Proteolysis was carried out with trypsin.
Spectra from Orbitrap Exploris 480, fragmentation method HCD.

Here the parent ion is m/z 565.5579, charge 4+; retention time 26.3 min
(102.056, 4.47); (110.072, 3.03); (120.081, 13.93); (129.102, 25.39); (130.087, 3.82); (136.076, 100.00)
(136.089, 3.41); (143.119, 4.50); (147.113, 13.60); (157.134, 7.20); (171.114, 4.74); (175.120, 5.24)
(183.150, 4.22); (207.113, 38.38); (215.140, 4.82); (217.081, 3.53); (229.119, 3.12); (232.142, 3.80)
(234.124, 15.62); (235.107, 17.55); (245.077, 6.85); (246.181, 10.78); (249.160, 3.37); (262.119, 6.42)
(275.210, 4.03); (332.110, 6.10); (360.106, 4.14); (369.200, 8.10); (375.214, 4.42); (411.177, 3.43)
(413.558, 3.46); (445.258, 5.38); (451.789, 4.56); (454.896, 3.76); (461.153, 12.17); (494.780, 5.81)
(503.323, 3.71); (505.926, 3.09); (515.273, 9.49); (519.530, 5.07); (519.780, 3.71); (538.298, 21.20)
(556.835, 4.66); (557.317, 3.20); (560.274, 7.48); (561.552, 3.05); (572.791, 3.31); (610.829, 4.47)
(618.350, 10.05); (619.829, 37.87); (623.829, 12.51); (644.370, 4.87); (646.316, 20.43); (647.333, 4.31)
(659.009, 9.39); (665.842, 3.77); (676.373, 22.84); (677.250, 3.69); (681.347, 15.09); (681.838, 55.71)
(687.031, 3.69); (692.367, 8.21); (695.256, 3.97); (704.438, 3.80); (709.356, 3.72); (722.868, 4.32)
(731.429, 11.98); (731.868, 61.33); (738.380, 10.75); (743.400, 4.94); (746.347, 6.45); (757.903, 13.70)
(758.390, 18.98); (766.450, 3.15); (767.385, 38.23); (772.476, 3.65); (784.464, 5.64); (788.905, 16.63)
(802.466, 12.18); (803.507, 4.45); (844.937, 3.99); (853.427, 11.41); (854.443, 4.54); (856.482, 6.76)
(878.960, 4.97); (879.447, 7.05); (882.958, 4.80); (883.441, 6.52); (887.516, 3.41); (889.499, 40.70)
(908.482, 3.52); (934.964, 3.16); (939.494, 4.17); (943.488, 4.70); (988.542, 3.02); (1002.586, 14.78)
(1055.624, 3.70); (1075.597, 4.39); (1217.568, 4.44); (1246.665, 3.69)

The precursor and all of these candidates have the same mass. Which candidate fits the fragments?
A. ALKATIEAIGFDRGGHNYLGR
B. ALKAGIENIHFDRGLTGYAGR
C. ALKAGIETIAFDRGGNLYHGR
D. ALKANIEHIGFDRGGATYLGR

Answer: C
The b and y ion matches total 6 for A, 7 for B, 13 for C and 4 for D.

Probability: 99%
Peak identities: 102.056 immonium E, 110.072 immonium H, 120.081 immonium F, 136.076 immonium Y, 157.134 a2, 175.120 y1, 232.142 y2, 369.200 y3, 454.896 y12+++, 515.273 y9++, 519.530 y19++++, 519.780 y19++++ isotope, 572.791 y10++, 646.316 y11++, 681.838 y12++, 692.367 y19+++, 738.380 y13++, 766.450 b8-H2O, 784.464 b8, 788.905 y14++, 853.427 y15++
Probably mixed in: YATDDEISAIDKEVK, 3+, precursor 566.28. Ions: 147.113 y1, 235.107 b2, 246.181 y2, 503.323 y4, 618.350 y5, 695.256 b6, 731.429 y6, 802.466 y7, 889.499 y8, 1002.586 y9, 1246.665 y11